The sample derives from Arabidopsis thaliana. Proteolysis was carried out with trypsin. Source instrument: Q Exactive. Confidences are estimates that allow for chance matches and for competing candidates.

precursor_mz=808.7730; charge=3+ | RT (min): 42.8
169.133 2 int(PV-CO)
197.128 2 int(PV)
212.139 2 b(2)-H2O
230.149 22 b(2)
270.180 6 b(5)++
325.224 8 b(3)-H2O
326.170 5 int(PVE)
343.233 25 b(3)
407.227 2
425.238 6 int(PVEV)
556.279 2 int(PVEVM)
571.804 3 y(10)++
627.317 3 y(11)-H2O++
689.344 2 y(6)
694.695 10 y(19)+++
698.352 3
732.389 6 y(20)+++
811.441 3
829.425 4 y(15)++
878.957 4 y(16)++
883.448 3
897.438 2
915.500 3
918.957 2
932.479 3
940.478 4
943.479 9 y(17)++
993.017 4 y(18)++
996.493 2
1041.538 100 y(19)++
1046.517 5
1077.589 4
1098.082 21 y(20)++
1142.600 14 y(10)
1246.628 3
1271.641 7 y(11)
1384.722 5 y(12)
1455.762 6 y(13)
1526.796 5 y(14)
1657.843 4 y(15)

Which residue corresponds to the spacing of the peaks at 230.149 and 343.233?
The interval measures 113.084 and matches leucine or isoleucine (L/I), residue mass 113.084.

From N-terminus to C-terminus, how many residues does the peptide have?
Peptide length = 22 residues.

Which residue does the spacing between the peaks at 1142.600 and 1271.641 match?
Peak-to-peak difference 129.041; matches glutamate (E), residue mass 129.043.

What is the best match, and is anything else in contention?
{"TKIPVEVMAALEPIKDNEEAVK": "very high, 99%"}